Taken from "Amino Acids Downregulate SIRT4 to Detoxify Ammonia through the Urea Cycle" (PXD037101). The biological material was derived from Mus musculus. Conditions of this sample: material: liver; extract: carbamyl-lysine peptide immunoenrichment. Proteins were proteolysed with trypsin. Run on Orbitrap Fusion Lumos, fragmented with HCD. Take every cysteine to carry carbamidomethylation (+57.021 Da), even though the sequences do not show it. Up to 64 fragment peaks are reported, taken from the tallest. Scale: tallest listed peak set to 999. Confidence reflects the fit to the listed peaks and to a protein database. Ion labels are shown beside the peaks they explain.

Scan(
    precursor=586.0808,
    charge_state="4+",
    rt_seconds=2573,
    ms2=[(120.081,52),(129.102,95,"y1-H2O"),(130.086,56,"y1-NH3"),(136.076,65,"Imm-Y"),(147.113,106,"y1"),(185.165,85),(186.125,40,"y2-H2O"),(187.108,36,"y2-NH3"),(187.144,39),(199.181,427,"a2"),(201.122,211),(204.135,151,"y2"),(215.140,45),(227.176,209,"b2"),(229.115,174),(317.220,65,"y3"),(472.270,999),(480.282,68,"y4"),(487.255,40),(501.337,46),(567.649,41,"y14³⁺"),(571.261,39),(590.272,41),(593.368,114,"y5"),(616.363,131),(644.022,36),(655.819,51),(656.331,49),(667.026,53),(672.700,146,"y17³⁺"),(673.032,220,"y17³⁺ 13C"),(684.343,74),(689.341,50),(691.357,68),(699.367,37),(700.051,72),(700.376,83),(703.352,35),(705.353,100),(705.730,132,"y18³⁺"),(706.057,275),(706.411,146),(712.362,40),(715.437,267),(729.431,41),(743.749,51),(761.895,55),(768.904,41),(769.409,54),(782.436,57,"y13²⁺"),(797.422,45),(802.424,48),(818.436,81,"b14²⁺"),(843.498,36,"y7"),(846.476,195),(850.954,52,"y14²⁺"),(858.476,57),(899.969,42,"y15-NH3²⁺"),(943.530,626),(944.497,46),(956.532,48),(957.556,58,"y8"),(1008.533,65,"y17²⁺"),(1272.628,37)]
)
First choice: LLVSLDHHIIENNHILYLGK
P(correct): 0.99
Modifications: none; Elemental formula: C108H173N29O29; Monoisotopic mass: 2340.2954 Da; Error: -0.6 ppm; Cleavages seen: 12 of 19; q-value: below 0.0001; Protein's organism: Mus musculus; Precursor neutral mass: 2340.294 Da